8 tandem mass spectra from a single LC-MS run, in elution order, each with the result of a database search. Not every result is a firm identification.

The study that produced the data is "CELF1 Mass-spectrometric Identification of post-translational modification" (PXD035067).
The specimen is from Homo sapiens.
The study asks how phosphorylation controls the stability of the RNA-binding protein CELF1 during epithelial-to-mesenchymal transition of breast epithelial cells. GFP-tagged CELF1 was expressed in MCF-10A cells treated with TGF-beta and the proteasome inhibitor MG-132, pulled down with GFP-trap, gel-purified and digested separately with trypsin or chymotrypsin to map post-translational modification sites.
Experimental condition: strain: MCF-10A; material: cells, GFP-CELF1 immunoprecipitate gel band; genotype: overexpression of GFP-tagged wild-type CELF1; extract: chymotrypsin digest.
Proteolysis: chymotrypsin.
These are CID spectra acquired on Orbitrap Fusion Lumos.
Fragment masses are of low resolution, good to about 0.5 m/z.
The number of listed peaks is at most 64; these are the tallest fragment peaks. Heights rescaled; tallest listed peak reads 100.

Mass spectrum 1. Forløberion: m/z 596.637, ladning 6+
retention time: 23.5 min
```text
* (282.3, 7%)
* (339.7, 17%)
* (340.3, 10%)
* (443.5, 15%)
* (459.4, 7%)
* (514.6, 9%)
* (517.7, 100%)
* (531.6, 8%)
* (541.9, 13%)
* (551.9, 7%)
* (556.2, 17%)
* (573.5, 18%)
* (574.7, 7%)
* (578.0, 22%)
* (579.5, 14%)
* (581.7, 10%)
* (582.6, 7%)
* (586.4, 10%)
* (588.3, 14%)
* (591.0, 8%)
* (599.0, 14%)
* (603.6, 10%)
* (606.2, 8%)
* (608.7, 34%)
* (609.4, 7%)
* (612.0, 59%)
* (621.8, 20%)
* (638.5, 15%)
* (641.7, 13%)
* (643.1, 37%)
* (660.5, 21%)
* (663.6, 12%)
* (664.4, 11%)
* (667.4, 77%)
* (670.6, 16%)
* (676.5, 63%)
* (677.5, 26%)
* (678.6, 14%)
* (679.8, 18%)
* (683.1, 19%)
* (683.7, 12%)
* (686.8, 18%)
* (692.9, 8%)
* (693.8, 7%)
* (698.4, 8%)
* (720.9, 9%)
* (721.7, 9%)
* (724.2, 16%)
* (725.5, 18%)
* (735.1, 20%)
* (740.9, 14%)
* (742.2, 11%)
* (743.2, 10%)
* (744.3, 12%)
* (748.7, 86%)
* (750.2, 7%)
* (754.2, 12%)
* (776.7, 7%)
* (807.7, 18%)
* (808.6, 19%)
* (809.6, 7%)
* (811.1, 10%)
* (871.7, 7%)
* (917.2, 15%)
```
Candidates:
1. NMKVLPGMHHPIQMKPADSEKNNAVEDRKLF (confidence 99%)
Matched peaks: 282.3 [y4++], 573.5 [b10++ or y15-H2O+++], 586.4 [b5], 612.0 [y16+++], 621.8 [b11++], 667.4 [y11++], 676.5 [b18+++], 917.2 [y16++]

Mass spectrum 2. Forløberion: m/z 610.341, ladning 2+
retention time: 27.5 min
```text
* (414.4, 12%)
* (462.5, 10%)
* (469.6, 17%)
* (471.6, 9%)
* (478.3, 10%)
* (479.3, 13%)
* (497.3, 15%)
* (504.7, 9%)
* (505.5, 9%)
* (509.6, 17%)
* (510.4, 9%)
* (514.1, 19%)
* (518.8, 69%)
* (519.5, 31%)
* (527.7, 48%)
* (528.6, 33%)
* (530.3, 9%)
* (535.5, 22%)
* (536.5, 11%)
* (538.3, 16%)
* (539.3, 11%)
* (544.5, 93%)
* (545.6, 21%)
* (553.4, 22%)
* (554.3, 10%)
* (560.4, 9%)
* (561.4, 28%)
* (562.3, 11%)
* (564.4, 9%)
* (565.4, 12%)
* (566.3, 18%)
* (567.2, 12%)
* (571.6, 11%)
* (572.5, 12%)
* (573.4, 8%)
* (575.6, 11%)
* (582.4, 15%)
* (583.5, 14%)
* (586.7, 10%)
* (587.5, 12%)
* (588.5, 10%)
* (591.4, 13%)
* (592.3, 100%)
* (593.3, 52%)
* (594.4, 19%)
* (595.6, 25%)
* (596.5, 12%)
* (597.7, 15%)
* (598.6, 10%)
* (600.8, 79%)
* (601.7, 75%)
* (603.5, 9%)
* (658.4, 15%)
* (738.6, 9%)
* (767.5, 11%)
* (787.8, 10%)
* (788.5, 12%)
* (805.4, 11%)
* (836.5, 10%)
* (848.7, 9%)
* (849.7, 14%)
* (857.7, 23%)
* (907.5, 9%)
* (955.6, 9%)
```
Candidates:
1. ALQAGRLGSTVF (confidence 99%)
Matched peaks: 527.7 [b11++], 767.5 [b8], 836.5 [y8 or b9-H2O], 907.5 [y9], 955.6 [b10]

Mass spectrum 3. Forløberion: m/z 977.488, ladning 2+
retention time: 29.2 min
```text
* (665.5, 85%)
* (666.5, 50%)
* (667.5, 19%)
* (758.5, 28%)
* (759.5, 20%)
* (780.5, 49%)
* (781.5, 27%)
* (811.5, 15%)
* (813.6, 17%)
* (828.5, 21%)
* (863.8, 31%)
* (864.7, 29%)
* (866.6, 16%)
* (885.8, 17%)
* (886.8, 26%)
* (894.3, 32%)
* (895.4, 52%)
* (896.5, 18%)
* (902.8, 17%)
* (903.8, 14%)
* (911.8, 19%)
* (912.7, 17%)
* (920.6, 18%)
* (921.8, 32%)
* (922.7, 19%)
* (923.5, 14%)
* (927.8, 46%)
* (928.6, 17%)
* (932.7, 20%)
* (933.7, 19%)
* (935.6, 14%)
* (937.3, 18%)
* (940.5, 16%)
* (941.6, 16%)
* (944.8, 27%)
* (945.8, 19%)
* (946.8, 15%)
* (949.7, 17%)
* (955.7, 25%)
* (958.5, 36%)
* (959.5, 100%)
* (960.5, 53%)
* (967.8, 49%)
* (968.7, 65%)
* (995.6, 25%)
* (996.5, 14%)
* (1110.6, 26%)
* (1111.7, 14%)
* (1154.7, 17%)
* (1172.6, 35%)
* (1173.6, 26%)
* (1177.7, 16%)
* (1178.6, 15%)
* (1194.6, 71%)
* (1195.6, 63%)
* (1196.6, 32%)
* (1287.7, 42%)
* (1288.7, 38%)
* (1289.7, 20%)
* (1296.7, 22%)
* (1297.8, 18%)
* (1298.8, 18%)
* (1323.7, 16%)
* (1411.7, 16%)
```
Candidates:
1. LLSLDDSVDETEAVKRY as its M+1 isotope (confidence 95%)
Matched peaks: 863.8 [y15++], 866.6 [y7], 920.6 [y16++], 940.5 [b9-H2O], 958.5 [b9], 967.8 [prec-H2O++], 995.6 [y8], 996.5 [y8 iso1], 1110.6 [y9], 1111.7 [y9 iso1], 1296.7 [y11], 1297.8 [y11 iso1], 1411.7 [y12]

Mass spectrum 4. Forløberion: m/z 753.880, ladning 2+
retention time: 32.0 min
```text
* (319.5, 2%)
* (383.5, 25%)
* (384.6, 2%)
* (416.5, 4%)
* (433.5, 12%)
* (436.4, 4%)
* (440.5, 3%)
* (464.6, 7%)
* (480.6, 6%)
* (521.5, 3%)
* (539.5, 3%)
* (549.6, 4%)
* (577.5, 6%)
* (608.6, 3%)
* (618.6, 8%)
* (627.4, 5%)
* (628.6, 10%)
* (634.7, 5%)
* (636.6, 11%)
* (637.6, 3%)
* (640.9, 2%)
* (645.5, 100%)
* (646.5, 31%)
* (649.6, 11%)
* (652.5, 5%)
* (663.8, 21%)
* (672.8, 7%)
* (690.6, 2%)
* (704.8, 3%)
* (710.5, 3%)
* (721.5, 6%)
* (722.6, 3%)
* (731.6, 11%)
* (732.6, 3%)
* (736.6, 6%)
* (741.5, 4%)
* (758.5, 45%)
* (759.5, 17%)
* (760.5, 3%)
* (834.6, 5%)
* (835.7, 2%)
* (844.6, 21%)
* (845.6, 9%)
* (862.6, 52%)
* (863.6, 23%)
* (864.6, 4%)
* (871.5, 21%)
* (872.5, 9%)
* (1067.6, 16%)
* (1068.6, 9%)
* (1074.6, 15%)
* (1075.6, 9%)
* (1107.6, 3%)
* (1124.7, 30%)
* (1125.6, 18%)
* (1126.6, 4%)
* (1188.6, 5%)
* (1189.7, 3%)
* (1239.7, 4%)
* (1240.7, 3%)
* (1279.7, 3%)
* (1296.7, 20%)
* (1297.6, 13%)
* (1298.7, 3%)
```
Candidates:
1. PIGDGPVLLPDNHY (confidence 99%)
Matched peaks: 436.4 [y7++], 627.4 [y5-H2O], 645.5 [y5], 646.5 [y5 iso1], 721.5 [a8], 731.6 [b8-H2O], 732.6 [b8-H2O iso1], 741.5 [y6-NH3], 758.5 [y6], 759.5 [y6 iso1], 834.6 [a9], 844.6 [b9-H2O], 845.6 [b9-H2O iso1], 862.6 [b9], 863.6 [b9 iso1], 871.5 [y7], 872.5 [y7 iso1], 1067.6 [y9], 1068.6 [y9 iso1], 1074.6 [b11], 1075.6 [b11 iso1], 1107.6 [y10-NH3], 1124.7 [y10], 1125.6 [y10 iso1], 1188.6 [b12], 1189.7 [b12 iso1], 1239.7 [y11], 1240.7 [y11 iso1], 1279.7 [y12-NH3], 1296.7 [y12], 1297.6 [y12 iso1]

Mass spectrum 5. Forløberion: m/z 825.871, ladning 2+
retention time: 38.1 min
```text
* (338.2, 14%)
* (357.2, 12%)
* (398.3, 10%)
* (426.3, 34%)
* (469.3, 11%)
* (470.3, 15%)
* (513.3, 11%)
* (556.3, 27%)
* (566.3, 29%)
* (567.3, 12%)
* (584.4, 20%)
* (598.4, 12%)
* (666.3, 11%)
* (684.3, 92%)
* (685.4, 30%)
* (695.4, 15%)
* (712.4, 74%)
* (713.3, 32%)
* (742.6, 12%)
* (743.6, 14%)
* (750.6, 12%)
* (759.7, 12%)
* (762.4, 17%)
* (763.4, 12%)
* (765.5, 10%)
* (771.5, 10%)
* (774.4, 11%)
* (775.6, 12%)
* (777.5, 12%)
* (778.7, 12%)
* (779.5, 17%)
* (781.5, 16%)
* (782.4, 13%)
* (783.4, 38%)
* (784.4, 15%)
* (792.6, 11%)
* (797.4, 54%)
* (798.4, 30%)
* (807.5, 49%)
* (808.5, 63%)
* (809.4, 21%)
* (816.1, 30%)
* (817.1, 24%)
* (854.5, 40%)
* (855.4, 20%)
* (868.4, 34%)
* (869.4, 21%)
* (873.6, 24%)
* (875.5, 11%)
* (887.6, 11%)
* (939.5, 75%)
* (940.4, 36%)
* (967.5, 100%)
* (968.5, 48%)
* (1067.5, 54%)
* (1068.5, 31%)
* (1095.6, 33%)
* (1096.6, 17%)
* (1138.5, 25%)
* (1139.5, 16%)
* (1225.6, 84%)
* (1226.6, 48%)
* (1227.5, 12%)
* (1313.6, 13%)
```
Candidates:
1. DNPVSAQAAIQSMN(+0.98)GF (confidence 95%)
Matched peaks: 338.2 [y3], 398.3 [a4], 426.3 [b4], 469.3 [y4], 513.3 [b5], 556.3 [y5], 566.3 [b6-H2O], 584.4 [b6], 684.3 [y6], 685.4 [y6 iso1], 695.4 [b7-NH3], 712.4 [b7], 713.3 [b7 iso1], 783.4 [b8], 784.4 [b8 iso1], 797.4 [y7], 798.4 [y7 iso1], 854.5 [b9], 855.4 [b9 iso1], 868.4 [y8], 869.4 [y8 iso1], 939.5 [y9], 940.4 [y9 iso1], 967.5 [b10], 968.5 [b10 iso1], 1067.5 [y10], 1068.5 [y10 iso1], 1095.6 [b11], 1096.6 [b11 iso1], 1138.5 [y11], 1139.5 [y11 iso1], 1225.6 [y12], 1226.6 [y12 iso1], 1313.6 [b13]

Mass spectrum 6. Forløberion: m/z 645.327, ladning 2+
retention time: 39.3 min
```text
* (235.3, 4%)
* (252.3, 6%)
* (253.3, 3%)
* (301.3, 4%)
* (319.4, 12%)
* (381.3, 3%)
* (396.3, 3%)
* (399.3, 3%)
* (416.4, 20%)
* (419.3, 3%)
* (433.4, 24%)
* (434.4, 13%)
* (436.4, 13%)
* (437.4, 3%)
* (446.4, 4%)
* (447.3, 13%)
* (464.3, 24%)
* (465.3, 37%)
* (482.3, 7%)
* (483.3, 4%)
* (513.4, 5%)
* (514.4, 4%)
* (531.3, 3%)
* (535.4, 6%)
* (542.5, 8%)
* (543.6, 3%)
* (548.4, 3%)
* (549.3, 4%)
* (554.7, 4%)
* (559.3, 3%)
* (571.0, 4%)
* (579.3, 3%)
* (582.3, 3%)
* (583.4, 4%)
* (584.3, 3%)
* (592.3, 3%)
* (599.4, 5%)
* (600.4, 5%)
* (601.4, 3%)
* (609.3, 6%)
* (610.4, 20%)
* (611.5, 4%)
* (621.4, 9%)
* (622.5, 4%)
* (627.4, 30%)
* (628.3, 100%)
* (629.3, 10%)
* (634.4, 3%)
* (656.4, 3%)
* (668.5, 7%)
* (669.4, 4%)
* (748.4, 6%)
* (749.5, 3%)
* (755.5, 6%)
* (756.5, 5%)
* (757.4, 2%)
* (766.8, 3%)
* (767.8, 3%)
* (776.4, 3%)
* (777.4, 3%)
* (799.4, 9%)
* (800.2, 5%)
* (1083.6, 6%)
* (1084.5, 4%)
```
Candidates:
1. AGATAGLNVGSLAGM (confidence 60%)
Matched peaks: 301.3 [b4], 535.4 [y6], 542.5 [b7], 543.6 [b7 iso1], 634.4 [y7], 656.4 [b8], 748.4 [y8], 749.5 [y8 iso1], 755.5 [b9], 1083.6 [b13], 1084.5 [b13 iso1]

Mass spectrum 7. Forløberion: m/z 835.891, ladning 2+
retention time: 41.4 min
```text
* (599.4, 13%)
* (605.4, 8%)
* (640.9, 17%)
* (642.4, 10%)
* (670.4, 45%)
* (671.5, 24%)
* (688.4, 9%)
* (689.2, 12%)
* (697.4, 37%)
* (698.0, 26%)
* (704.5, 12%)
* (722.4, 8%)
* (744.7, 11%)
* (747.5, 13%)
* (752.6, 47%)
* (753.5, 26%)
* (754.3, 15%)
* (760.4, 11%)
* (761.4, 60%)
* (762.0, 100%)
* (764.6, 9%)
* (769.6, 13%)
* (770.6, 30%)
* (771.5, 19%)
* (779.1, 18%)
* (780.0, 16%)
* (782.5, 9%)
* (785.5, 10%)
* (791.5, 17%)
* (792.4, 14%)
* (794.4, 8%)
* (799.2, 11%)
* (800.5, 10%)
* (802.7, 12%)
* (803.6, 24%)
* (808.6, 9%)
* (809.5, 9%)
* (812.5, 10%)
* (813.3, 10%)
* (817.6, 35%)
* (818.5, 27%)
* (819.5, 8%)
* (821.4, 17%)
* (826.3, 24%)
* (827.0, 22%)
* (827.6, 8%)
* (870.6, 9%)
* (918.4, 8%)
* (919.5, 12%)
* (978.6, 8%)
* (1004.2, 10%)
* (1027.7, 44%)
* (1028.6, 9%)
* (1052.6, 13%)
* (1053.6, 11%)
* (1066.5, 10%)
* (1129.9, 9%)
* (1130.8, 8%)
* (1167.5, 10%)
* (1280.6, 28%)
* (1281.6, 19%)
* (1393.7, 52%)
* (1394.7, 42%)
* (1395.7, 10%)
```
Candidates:
1. HLPQEFGDQDILQM (confidence 50%)
2. HLPQEFGDQDLLQM (confidence 50%)
These differ only by I and L, which have the same mass.
Matched peaks (best match): 605.4 [b5], 697.4 [b12++], 747.5 [y6], 752.6 [b6], 753.5 [b6 iso1], 761.4 [b13++], 791.5 [b7-H2O], 809.5 [b7], 827.0 [prec-H2O++], 919.5 [y8], 1052.6 [b9], 1053.6 [b9 iso1], 1066.5 [y9], 1167.5 [b10], 1280.6 [b11], 1281.6 [b11 iso1], 1393.7 [b12], 1394.7 [b12 iso1]

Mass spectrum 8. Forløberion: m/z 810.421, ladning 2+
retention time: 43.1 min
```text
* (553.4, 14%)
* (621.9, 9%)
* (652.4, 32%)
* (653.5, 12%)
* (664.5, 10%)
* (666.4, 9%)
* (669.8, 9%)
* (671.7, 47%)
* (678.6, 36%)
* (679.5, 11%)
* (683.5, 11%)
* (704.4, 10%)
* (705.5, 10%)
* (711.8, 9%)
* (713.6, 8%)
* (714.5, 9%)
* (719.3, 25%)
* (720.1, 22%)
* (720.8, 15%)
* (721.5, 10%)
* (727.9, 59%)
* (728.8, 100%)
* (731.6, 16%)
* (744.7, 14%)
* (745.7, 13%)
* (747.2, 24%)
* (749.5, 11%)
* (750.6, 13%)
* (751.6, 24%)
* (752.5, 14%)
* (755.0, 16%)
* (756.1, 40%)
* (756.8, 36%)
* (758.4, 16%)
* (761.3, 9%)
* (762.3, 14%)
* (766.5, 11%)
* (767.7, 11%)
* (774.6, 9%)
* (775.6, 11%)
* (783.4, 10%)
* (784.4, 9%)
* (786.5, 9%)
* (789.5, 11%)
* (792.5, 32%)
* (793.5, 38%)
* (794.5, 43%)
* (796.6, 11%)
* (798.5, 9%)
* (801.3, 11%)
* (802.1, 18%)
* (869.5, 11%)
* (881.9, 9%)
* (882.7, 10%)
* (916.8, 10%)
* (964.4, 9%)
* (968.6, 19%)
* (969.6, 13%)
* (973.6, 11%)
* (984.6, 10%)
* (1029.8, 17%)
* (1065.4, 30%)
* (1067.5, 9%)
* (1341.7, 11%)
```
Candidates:
1. KANPAAVVNFEEALF (confidence 85%)
Matched peaks: 553.4 [b6], 652.4 [b7], 653.5 [b7 iso1], 727.9 [b14++], 751.6 [b8], 752.5 [b8 iso1], 869.5 [y7], 968.6 [y8], 969.6 [y8 iso1], 1067.5 [y9], 1341.7 [b13]